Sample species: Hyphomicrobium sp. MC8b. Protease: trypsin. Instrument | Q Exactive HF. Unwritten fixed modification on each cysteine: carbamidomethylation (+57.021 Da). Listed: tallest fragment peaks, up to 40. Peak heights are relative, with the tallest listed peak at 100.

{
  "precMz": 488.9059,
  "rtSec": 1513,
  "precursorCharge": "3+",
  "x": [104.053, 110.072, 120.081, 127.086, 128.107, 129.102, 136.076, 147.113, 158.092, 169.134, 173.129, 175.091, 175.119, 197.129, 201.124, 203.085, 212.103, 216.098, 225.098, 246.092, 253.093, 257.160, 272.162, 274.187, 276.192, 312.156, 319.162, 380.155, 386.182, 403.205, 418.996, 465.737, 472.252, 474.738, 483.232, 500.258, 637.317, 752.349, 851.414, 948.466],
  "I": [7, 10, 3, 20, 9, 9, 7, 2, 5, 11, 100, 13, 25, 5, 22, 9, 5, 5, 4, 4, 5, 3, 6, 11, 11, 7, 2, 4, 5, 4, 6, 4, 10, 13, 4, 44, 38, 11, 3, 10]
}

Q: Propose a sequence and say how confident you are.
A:
1. SIAMNPVDHPNGGR [firm]

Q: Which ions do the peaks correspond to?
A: 173.129 (a2) | 500.258 (y5) | 637.317 (y6) | 175.119 (y1) | 201.124 (b2) | 474.738 (y9^2) | 175.091 (int. AM-CO) | 169.134 (int. PV-CO) | 752.349 (y7) | 948.466 (y9) | 110.072 (imm H) | 203.085 (int. AM) | 312.156 (int. PVD) | 104.053 (imm M) | 272.162 (b3) | 158.092 (y1-NH3) | 386.182 (y4-NH3) | 197.129 (int. PV) | 212.103 (int. NP) | 253.093 (int. DH) | 483.232 (b9^2) | 246.092 (int. MN) | 225.098 (int. DH-CO) | 403.205 (b4) | 465.737 (y9-H2O^2) | 851.414 (y8) | 319.162 (y6^2)